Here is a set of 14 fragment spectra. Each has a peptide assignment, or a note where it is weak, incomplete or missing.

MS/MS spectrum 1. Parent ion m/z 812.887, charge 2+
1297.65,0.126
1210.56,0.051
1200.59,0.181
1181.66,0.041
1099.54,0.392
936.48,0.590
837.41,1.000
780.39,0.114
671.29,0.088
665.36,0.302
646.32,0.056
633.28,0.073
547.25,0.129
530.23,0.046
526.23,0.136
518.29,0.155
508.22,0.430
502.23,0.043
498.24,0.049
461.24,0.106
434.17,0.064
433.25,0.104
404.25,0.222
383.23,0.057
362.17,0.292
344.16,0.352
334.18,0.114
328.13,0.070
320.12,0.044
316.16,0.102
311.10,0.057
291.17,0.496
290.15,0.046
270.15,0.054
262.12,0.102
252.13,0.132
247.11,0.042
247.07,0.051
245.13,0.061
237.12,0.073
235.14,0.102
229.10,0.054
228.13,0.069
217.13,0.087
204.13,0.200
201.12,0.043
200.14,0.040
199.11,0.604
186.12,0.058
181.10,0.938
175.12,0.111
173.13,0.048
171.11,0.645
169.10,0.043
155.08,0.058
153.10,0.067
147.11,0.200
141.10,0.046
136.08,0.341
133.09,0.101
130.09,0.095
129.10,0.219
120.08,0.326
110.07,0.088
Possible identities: {"C[Pyro-carbamidomethyl]LAPTYVGDFNLSGK": 0.70}
Neutral mass: 1623.759 Da
Annotation: {"y1": 147.11, "y2": 204.13, "y3": 291.17, "y4": 404.25, "y5": 518.29, "y6": 665.36, "y7": 780.39, "y8": 837.41, "y9": 936.48, "y10": 1099.54, "y11": 1200.59, "y12": 1297.65, "b3": 328.13, "b5": 526.23, "y1-H2O": 129.10, "y1-NH3": 130.09, "y2-H2O": 186.12, "b5-H2O": 508.22, "b6-H2O": 671.29, "a2": 229.10, "a5": 498.24, "internal-AP-CO": 141.10, "internal-AP": 169.10, "internal-PT-CO": 171.11, "internal-LS-CO": 173.13, "internal-PT-H2O": 181.10, "internal-PT": 199.11, "internal-NL-CO": 200.14, "internal-LS": 201.12, "internal-NL": 228.13, "internal-APT-H2O": 252.13, "internal-FN": 262.12, "internal-APT": 270.15, "internal-GDF": 320.12, "internal-PTY-H2O": 344.16, "internal-PTY": 362.17, "internal-LAPT": 383.23, "internal-GDFN": 434.17, "internal-PTYV": 461.24, "internal-PTYVGD": 633.28, "F immonium": 120.08, "Y immonium": 136.08}

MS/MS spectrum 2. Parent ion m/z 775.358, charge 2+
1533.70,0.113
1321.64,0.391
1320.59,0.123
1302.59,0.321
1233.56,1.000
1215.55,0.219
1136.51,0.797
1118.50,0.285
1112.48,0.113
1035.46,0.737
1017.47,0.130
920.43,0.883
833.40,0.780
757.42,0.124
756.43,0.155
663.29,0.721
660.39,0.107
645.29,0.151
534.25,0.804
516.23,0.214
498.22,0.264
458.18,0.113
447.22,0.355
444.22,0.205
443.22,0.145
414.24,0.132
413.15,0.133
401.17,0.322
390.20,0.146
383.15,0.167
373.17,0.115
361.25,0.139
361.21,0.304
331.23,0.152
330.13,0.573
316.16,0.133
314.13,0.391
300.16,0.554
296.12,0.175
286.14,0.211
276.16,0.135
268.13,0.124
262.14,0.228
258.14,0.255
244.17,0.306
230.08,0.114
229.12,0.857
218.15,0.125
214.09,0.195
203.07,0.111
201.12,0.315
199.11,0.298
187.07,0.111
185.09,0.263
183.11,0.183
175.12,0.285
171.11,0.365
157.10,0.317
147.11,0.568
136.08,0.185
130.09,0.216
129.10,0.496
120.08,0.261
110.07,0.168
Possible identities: {"LDSPTDSGIESGNEK as its M+1 isotope": 0.99}
Monoisotopic mass: 1547.6951 Da
Cleavages seen: 12 of 14
Neutral mass: 1548.701 Da (M+1 peak)
Annotation: {"y1": 147.11, "y2": 276.16, "y3": 390.20, "y4": 447.22, "y5": 534.25, "y6": 663.29, "y8": 833.40, "y9": 920.43, "y10": 1035.46, "y11": 1136.51, "y12": 1233.56, "y13": 1320.59, "b2": 229.12, "y1-H2O": 129.10, "y1-NH3": 130.09, "y2-H2O": 258.14, "y3-NH3": 373.17, "y6-H2O": 645.29, "y11-H2O": 1118.50, "y12-H2O": 1215.55, "y13-H2O": 1302.59, "a2": 201.12, "internal-SP-CO": 157.10, "internal-GI": 171.11, "internal-SP": 185.09, "internal-PT": 199.11, "internal-DS": 203.07, "internal-SPT-H2O": 268.13, "internal-SPT": 286.14, "internal-PTD-H2O": 296.12, "internal-GIE": 300.16, "internal-PTD": 314.13, "internal-DSPT": 401.17}

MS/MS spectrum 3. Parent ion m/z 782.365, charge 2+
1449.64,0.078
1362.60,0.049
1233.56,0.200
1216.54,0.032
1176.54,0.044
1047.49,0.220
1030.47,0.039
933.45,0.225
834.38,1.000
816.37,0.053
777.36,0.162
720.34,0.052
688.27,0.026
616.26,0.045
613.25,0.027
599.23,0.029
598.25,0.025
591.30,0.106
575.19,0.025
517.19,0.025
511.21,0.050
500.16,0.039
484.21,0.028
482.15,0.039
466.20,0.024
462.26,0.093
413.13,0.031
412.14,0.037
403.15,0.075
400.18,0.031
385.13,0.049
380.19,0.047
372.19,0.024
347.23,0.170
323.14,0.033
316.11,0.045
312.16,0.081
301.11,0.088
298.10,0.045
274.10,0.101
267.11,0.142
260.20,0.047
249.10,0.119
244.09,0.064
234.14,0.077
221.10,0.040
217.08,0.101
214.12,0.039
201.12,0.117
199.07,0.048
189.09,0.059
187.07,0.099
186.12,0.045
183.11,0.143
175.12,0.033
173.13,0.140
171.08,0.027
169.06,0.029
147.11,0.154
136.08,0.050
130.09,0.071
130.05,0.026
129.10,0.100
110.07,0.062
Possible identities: {"ISEGENVGGEEDSLK as its M+1 isotope": 0.99}
Monoisotopic mass: 1561.7108 Da
Cleavages seen: 14 of 14
Neutral mass: 1562.715 Da (M+1 peak)
Annotation: {"y1": 147.11, "y2": 260.20, "y3": 347.23, "y4": 462.26, "y5": 591.30, "y6": 720.34, "y7": 777.36, "y8": 834.38, "y9": 933.45, "y10": 1047.49, "y11": 1176.54, "y12": 1233.56, "y13": 1362.60, "y14": 1449.64, "b2": 201.12, "y1-H2O": 129.10, "y1-NH3": 130.09, "y8-H2O": 816.37, "y10-NH3": 1030.47, "y12-NH3": 1216.54, "b2-H2O": 183.11, "b3-H2O": 312.16, "b6-NH3": 613.25, "a2": 173.13, "internal-EG-H2O": 169.06, "internal-NV-CO": 186.12, "internal-EG": 187.07, "internal-SE-CO": 189.09, "internal-SE-H2O": 199.07, "internal-NV": 214.12, "internal-SE": 217.08, "internal-EN": 244.09, "internal-SEG": 274.10, "internal-EGE-H2O": 298.10, "internal-GEN": 301.11, "internal-EGE": 316.11, "internal-GENV": 400.18, "internal-SEGE": 403.15}

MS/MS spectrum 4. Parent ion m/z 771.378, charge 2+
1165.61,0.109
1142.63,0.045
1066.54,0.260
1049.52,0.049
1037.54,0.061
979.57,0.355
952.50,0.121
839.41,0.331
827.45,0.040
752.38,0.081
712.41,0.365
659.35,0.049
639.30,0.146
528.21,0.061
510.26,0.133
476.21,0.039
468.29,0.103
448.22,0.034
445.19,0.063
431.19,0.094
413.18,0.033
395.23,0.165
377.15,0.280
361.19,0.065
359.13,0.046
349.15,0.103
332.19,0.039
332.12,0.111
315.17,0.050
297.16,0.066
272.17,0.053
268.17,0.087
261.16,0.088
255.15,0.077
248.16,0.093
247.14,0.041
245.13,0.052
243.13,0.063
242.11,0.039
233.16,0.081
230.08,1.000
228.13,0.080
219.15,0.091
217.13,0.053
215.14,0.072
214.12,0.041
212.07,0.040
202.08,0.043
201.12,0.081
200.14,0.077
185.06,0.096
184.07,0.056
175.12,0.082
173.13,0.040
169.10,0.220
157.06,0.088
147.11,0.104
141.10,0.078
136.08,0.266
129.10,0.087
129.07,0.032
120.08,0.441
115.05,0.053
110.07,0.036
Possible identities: {"NN[Deamidated]FVNISIEDFTK": 0.65, "N[Deamidated]NFVNISIEDFTK": 0.30}
Localization is not certain.
Neutral mass: 1540.741 Da
Annotation under the best match: {"y1": 147.11, "y2": 248.16, "y3": 395.23, "y4": 510.26, "y5": 639.30, "y6": 752.38, "y7": 839.41, "y8": 952.50, "y9": 1066.54, "y10": 1165.61, "b2": 230.08, "b3": 377.15, "b4": 476.21, "y1-H2O": 129.10, "y9-NH3": 1049.52, "b2-H2O": 212.07, "b3-H2O": 359.13, "a2": 202.08, "a3": 349.15, "a4": 448.22, "internal-IS-CO": 173.13, "internal-NI-CO": 200.14, "internal-IS": 201.12, "internal-VN": 214.12, "internal-IE-CO": 215.14, "internal-FV-CO": 219.15, "internal-NI": 228.13, "internal-IE": 243.13, "internal-FV": 247.14, "internal-NIS-H2O": 297.16, "internal-NIS": 315.17, "internal-FVN": 361.19, "internal-SIED": 445.19, "F immonium": 120.08}

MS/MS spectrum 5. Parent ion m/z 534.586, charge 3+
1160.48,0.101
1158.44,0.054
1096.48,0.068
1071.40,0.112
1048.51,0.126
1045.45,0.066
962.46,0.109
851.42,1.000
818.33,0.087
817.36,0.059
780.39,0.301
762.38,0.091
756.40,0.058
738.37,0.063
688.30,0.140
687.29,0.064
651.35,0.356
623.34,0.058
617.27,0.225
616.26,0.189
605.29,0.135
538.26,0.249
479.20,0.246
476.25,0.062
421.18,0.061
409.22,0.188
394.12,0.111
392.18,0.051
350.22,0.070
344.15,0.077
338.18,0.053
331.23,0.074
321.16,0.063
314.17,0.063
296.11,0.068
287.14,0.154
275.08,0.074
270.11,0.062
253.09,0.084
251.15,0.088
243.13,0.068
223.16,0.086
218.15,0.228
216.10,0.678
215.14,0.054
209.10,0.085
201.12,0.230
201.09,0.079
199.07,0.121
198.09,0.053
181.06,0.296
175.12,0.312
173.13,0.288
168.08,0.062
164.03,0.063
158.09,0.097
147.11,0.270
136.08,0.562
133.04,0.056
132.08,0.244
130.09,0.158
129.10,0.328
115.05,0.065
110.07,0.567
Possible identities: {"ISPAHDQN[Deamidated]DYEIAK": 0.90, "ISPAHDQ[Deamidated]NDYEIAK": 0.05}
Localization is not certain.
Monoisotopic mass: 1600.7369 Da
Cleavages seen: 8 of 13
Neutral mass: 1600.736 Da
Annotation under the best match: {"y1": 147.11, "y2": 218.15, "y3": 331.23, "y5": 623.34, "y6": 738.37, "y9": 1096.48, "y10^2": 617.27, "b2": 201.12, "y1-H2O": 129.10, "y1-NH3": 130.09, "a2": 173.13, "internal-EIA": 314.17, "internal-N[Deamidated]DY": 394.12, "internal-PAHD": 421.18, "H immonium": 110.07, "Y immonium": 136.08}

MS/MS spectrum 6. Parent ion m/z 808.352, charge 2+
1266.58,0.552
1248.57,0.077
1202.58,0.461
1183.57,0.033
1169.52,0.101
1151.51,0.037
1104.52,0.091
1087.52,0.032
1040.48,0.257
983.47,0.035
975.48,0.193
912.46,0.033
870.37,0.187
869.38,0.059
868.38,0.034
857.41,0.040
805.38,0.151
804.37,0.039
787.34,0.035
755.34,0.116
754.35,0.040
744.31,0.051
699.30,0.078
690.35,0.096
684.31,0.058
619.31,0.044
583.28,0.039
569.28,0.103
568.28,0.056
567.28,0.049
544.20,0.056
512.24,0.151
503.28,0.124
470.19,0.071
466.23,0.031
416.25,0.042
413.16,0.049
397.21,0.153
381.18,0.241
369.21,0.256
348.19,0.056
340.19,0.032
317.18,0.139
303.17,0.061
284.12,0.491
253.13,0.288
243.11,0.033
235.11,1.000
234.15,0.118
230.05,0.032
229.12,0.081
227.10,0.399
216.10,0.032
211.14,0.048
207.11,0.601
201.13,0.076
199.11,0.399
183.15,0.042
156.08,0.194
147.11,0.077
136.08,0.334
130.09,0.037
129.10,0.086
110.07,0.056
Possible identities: {"VETNQNWSIMC[Carbamidomethyl]PH": 0.45, "KDDSSMFDSPIDMK": 0.05}
More than one sequence is compatible with the scan.
Neutral mass: 1614.689 Da
Annotation under the best match: {"y1": 156.08, "y2": 253.13, "y3": 413.16, "y4": 544.20, "y6": 744.31, "b2": 229.12, "a2": 201.13, "H immonium": 110.07}

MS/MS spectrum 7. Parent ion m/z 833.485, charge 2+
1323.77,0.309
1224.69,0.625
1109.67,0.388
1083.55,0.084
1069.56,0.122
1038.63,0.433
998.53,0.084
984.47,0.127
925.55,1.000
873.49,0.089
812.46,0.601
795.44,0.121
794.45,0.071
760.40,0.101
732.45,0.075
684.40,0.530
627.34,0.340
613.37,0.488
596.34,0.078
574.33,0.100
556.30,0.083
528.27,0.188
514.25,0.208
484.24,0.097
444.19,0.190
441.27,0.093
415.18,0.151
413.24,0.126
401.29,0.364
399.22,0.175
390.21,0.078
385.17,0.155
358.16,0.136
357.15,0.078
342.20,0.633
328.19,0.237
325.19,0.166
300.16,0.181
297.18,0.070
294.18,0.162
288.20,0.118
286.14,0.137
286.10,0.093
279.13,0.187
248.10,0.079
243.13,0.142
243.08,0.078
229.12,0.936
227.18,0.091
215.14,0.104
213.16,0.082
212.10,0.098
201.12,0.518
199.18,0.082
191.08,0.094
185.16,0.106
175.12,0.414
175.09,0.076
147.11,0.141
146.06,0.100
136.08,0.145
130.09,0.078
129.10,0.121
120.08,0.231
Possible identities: {"DIIVDAIIQAPDIIR as its M+1 isotope": 0.99}
Monoisotopic mass: 1663.9509 Da
Cleavages seen: 12 of 14
Neutral mass: 1664.955 Da (M+1 peak)
Annotation: {"y1": 175.12, "y2": 288.20, "y3": 401.29, "y5": 613.37, "y6": 684.40, "y7": 812.46, "y8": 925.55, "y9": 1038.63, "y10": 1109.67, "y11": 1224.69, "y12": 1323.77, "b2": 229.12, "b3": 342.20, "b4": 441.27, "b5": 556.30, "b6": 627.34, "y5-NH3": 596.34, "y7-H2O": 794.45, "y7-NH3": 795.44, "a2": 201.12, "internal-IV-CO": 185.16, "internal-II-CO": 199.18, "internal-IV": 213.16, "internal-II": 227.18, "internal-VDA": 286.14, "internal-DAI": 300.16, "internal-IVD": 328.19, "internal-IVDA": 399.22, "internal-DAII": 413.24}

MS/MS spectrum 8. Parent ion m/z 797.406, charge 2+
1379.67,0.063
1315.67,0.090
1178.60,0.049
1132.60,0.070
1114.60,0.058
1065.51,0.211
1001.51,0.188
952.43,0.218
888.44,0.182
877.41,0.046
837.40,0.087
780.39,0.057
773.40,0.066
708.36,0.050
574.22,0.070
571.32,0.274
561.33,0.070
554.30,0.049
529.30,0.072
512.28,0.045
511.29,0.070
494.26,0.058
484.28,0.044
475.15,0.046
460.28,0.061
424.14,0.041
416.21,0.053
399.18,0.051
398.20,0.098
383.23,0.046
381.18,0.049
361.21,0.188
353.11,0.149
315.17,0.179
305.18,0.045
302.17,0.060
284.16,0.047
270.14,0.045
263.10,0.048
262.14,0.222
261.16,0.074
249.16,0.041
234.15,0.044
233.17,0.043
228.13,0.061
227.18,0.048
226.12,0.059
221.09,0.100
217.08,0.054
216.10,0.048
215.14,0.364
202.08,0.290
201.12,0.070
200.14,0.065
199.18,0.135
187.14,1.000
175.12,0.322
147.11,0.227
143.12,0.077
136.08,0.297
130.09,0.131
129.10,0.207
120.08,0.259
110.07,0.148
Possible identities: {"TLSNLLDEM[Oxidation]TVVDK": 0.99}
Monoisotopic mass: 1592.7967 Da
Cleavages seen: 12 of 13
Neutral mass: 1592.797 Da
Annotation: {"y1": 147.11, "y2": 262.14, "y3": 361.21, "y4": 460.28, "y5": 561.33, "y6": 708.36, "y7": 837.40, "y8": 952.43, "y9": 1065.51, "y10": 1178.60, "y12": 1379.67, "b2": 215.14, "b3": 302.17, "b4": 416.21, "b5": 529.30, "y1-H2O": 129.10, "y1-NH3": 130.09, "y7-CH4SO": 773.40, "y9-CH4SO": 1001.51, "y10-CH4SO": 1114.60, "y12-CH4SO": 1315.67, "b3-H2O": 284.16, "b4-H2O": 398.20, "b4-NH3": 399.18, "b5-H2O": 511.29, "b5-NH3": 512.28, "a2": 187.14, "internal-LL-CO": 199.18, "internal-NL-CO": 200.14, "internal-LS": 201.12, "internal-SN": 202.08, "internal-LL": 227.18, "internal-NL": 228.13, "internal-LSN": 315.17}

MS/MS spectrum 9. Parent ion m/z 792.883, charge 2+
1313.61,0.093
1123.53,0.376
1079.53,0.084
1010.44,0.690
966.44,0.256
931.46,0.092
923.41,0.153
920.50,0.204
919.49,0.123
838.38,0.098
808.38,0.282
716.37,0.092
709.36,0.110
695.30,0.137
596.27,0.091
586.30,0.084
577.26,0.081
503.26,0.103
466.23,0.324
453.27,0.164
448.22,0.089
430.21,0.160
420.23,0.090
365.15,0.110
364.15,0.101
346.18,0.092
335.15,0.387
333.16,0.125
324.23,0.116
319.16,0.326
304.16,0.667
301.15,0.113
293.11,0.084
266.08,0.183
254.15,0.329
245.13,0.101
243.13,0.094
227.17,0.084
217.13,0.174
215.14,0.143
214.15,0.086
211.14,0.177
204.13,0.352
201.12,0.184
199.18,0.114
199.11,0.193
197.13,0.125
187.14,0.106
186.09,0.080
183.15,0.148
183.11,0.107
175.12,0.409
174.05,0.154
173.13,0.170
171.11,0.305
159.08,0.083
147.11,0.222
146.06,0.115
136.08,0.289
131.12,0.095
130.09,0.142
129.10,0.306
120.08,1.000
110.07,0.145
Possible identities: {"TPFGQ[Deamidated]M[Oxidation]PVLEFDGK as its M+2 isotope": 0.40, "TPFGQM[Oxidation]PVLEFDGK as its M+3 isotope": 0.20}
A deamidated peptide is hard to tell from a heavier isotope of the unmodified one.
Neutral mass: 1583.751 Da (M+2 peak)
Annotation under the best match: {"y1": 147.11, "y2": 204.13, "y3": 319.16, "y4": 466.23, "b2": 199.11, "b3": 346.18, "y1-H2O": 129.10, "y1-NH3": 130.09, "y3-H2O": 301.15, "y4-H2O": 448.22, "y5-H2O": 577.26, "a2": 171.11, "F immonium": 120.08}

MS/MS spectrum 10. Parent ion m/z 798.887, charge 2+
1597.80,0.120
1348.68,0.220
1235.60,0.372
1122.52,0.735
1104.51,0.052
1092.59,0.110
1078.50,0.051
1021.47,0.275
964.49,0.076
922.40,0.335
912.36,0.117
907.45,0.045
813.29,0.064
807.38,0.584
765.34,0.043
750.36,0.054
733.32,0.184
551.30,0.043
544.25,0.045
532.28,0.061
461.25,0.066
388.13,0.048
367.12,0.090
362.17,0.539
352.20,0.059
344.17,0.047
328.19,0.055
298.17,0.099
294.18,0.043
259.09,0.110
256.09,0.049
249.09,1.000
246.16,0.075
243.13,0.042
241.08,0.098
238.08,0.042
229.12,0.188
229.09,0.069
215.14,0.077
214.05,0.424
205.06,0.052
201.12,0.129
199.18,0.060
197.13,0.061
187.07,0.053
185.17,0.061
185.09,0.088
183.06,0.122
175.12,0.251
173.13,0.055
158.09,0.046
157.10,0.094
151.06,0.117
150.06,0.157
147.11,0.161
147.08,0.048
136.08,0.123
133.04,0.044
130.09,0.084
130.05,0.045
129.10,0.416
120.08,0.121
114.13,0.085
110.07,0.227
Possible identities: {"TM[Oxidation]IITVDGW[Dioxidation]AGTQR": 0.90}
Monoisotopic mass: 1595.7614 Da
Cleavages seen: 10 of 13
Neutral mass: 1595.759 Da
Annotation: {"y1": 175.12, "y4": 461.25, "y5": 532.28, "y6": 750.36, "y7": 807.38, "y8": 922.40, "y9": 1021.47, "y10": 1122.52, "y11": 1235.60, "y12": 1348.68, "b2": 249.09, "b3": 362.17, "y1-NH3": 158.09, "y6-NH3": 733.32, "y10-H2O": 1104.51, "b2-CH4SO": 185.09, "b3-CH4SO": 298.17, "b3-H2O": 344.17, "internal-TV-CO": 173.13, "internal-IT-H2O": 197.13, "internal-TV": 201.12, "internal-IT": 215.14}

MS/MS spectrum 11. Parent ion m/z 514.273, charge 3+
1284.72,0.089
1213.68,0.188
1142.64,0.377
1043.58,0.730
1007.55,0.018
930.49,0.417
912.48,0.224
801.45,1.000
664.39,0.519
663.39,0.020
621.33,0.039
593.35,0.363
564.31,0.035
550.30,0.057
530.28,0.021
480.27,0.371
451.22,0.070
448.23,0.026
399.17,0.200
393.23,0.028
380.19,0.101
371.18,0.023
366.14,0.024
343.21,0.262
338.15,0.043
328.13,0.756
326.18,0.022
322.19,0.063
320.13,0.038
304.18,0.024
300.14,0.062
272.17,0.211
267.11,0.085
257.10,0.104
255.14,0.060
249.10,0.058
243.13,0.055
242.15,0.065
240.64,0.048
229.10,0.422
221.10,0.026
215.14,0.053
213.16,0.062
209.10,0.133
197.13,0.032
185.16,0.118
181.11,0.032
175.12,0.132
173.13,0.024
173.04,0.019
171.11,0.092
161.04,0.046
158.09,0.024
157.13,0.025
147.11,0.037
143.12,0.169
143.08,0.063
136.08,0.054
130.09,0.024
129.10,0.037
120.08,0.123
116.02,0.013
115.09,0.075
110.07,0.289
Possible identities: {"C[Pyro-carbamidomethyl]LAAVLEHALHAPR": 0.75}
Neutral mass: 1539.797 Da
Annotation: {"y1": 175.12, "y2": 272.17, "y3": 343.21, "y4": 480.27, "y4^2": 240.64, "y5": 593.35, "y6": 664.39, "y7": 801.45, "y8": 930.49, "y9": 1043.58, "y10": 1142.64, "y11": 1213.68, "y12": 1284.72, "b2": 257.10, "b3": 328.13, "b4": 399.17, "y1-NH3": 158.09, "y2-NH3": 255.14, "y3-NH3": 326.18, "y8-H2O": 912.48, "a1": 116.02, "a2": 229.10, "a3": 300.14, "a4": 371.18, "internal-AA-CO": 115.09, "internal-AA": 143.08, "internal-AV-CO": 143.12, "internal-AV": 171.11, "internal-HA-CO": 181.11, "internal-VL-CO": 185.16, "internal-HA": 209.10, "internal-VL": 213.16, "internal-LE-CO": 215.14, "internal-AAV": 242.15, "internal-LE": 243.13, "internal-EH-H2O": 249.10, "internal-EH": 267.11, "internal-EHA-H2O": 320.13, "internal-HAL": 322.19, "internal-EHA": 338.15, "internal-LEH": 380.19, "internal-ALHA": 393.23, "H immonium": 110.07}

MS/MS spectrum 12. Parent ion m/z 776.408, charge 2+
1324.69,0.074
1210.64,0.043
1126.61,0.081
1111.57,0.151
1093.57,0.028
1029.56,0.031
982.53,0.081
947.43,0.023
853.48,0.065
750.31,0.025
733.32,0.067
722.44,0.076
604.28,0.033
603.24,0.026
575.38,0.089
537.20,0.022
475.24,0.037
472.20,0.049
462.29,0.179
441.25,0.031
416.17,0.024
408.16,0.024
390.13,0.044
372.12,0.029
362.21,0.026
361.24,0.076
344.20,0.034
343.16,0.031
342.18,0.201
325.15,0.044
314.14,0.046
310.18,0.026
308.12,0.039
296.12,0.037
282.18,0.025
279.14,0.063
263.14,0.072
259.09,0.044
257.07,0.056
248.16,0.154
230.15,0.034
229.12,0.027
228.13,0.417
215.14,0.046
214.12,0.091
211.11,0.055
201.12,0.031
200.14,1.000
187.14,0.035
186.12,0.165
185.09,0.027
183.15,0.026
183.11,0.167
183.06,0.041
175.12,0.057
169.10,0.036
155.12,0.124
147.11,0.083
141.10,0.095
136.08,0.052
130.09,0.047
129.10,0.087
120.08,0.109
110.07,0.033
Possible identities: {"NINVEEMFLTITK": 0.99}
Monoisotopic mass: 1550.8014 Da
Cleavages seen: 11 of 12
Neutral mass: 1550.801 Da
Annotation: {"y1": 147.11, "y2": 248.16, "y3": 361.24, "y4": 462.29, "y5": 575.38, "y6": 722.44, "y7": 853.48, "y8": 982.53, "y9": 1111.57, "y10": 1210.64, "y11": 1324.69, "b2": 228.13, "b3": 342.18, "b4": 441.25, "y1-H2O": 129.10, "y1-NH3": 130.09, "y2-H2O": 230.15, "y9-H2O": 1093.57, "b2-NH3": 211.11, "b3-NH3": 325.15, "a2": 200.14, "internal-NV-CO": 186.12, "internal-LT-CO": 187.14, "internal-VE-CO": 201.12, "internal-NV": 214.12, "internal-LT": 215.14, "internal-VE": 229.12, "internal-EE": 259.09, "internal-NVE": 343.16, "internal-FLT-H2O": 344.20, "internal-FLT": 362.21, "internal-EEM-H2O": 372.12, "internal-EEM": 390.13, "internal-EMF": 408.16, "internal-NVEE": 472.20, "internal-EEMF": 537.20, "F immonium": 120.08}

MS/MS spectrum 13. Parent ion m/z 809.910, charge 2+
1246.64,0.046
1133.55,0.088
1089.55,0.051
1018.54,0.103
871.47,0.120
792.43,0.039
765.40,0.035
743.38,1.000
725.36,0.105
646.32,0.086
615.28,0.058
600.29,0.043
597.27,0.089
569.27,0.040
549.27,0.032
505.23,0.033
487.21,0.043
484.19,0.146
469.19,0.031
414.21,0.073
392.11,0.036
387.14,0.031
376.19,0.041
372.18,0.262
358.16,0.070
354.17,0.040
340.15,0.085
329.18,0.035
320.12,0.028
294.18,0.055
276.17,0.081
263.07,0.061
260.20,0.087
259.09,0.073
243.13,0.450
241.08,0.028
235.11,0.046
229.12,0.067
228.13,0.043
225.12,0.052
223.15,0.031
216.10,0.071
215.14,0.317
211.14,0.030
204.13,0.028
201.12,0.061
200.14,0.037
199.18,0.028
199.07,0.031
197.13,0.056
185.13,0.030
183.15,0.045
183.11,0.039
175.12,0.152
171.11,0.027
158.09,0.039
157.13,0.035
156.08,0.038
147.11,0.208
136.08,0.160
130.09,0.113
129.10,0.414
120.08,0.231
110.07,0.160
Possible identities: {"LEELDFKPPC[Carbamidomethyl]EIK as its M+1 isotope": 0.90}
Monoisotopic mass: 1616.8120 Da
Cleavages seen: 10 of 12
Neutral mass: 1617.805 Da (M+1 peak)
Annotation: {"y1": 147.11, "y2": 260.20, "y4": 549.27, "y5": 646.32, "y6": 743.38, "y7": 871.47, "y8": 1018.54, "y9": 1133.55, "y10": 1246.64, "b2": 243.13, "b3": 372.18, "b5": 600.29, "y1-H2O": 129.10, "y1-NH3": 130.09, "y6-H2O": 725.36, "b2-H2O": 225.12, "b3-H2O": 354.17, "a2": 215.14, "internal-LD-CO": 201.12, "internal-LD": 229.12, "internal-EE-H2O": 241.08, "internal-EE": 259.09, "internal-FK": 276.17, "internal-ELD-H2O": 340.15, "internal-ELD": 358.16, "internal-LDF": 376.19, "internal-PPC[Carbamidomethyl]E": 484.19, "internal-ELDF": 505.23, "internal-PPC[Carbamidomethyl]EI": 597.27, "F immonium": 120.08}

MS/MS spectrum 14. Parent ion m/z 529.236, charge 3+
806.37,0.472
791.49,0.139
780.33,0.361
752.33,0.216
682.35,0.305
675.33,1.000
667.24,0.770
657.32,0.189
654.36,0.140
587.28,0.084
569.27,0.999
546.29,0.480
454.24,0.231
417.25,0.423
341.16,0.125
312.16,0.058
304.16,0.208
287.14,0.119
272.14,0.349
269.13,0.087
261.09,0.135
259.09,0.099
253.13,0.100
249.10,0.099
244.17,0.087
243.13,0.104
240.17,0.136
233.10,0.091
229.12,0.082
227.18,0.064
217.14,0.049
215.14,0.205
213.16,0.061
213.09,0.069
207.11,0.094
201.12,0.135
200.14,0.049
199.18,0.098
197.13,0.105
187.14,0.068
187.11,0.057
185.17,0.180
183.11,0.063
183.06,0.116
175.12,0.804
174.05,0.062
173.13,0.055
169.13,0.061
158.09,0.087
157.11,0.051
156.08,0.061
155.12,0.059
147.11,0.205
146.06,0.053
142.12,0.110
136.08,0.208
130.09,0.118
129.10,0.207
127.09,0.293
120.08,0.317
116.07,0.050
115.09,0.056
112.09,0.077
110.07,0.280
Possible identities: {"RDS[Phospho]LDIMEELER": 0.98}
Monoisotopic mass: 1584.6855 Da
Cleavages seen: 8 of 11
Neutral mass: 1584.686 Da
Annotation: {"y1": 175.12, "y2": 304.16, "y3": 417.25, "y4": 546.29, "y5": 675.33, "y6": 806.37, "b2": 272.14, "b5": 667.24, "b6": 780.33, "y1-H2O": 157.11, "y1-NH3": 158.09, "y2-NH3": 287.14, "y5-H2O": 657.32, "b3-H3PO4": 341.16, "b4-H3PO4": 454.24, "b5-H3PO4": 569.27, "b6-H3PO4": 682.35, "a6": 752.33, "internal-LD-CO": 201.12, "internal-EL-CO": 215.14, "internal-LD": 229.12, "internal-ME-CO": 233.10, "internal-EL": 243.13, "internal-EE": 259.09, "internal-ME": 261.09, "R-NH3 immonium": 112.09}

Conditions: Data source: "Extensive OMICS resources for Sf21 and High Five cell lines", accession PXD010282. Species in the dataset: Spodoptera frugiperda and Trichoplusia ni. Proteins were digested with trypsin. The peak lists were processed by MaxQuant, which moves fragments of known charge to their 1+ m/z.